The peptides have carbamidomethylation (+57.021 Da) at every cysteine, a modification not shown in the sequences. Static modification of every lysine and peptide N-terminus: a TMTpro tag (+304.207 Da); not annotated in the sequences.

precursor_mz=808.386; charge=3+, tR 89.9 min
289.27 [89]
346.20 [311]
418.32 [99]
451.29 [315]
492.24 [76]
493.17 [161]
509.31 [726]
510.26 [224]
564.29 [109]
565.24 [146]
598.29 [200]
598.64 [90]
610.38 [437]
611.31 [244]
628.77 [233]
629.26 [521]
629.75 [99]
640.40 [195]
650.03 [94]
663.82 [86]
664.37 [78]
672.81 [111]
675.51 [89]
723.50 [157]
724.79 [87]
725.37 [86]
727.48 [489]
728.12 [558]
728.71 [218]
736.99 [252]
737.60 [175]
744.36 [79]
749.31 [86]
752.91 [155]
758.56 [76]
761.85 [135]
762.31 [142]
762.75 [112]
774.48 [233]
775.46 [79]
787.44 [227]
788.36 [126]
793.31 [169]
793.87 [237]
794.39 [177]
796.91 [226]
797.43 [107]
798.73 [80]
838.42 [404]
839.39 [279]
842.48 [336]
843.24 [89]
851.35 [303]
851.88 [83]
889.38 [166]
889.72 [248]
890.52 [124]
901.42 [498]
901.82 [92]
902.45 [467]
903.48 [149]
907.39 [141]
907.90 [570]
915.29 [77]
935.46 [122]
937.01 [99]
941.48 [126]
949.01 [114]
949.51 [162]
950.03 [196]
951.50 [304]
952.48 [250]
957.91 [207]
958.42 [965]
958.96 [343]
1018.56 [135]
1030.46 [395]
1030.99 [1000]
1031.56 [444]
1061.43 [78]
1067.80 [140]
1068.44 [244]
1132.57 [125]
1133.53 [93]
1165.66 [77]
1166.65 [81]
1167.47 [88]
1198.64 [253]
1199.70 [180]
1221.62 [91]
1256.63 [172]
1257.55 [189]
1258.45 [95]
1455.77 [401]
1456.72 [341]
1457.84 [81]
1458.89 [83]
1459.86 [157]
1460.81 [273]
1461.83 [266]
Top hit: GMFFNPEESELDLTYGNR
P(correct): 0.99
Elemental formula: C101[13C]7H160N24[15N]2O35S
Explained intensity: 40%
Bonds covered: 13 of 17
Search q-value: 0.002
Protein: Glucose-6-phosphate 1-dehydrogenase (G6PD, P11413)
Protein positions: 410-427
Order not shown by the fragments: M2-F3, P6-E8, N17-R18
Fragment annotation: 289.27: y2; 346.20: y3; 509.31: y4; 610.38: y5; 723.50: y6; 838.42: y7; 951.50: y8; 761.85: y13++; 1031.56: y17++; 640.40: b3; 787.44: b4; 901.42: b5; 451.29: b5++; 1256.63: b8; 672.81: b9++; 736.99: b10++; 793.87: b11++; 851.35: b12++; 907.90: b13++; 958.42: b14++; 492.24: y4-NH3; 728.12: b10-H2O++; 949.01: b14-H2O++; 1030.46: b15-H2O++; 510.26: y4 iso1; 788.36: b4 iso1; 839.39: y7 iso1

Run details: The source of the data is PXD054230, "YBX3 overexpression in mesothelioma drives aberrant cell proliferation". Species sampled: Homo sapiens. Conditions of this sample: material: cultured cells; mixed conditions: mesothelioma patient-derived cell lines 7T, 8T, 13T and healthy primary control cells. The peptides come from proteins digested with trypsin. Setup: Orbitrap Fusion Lumos, CID. Fragments were measured at unit resolution, so match them within 0.5 m/z.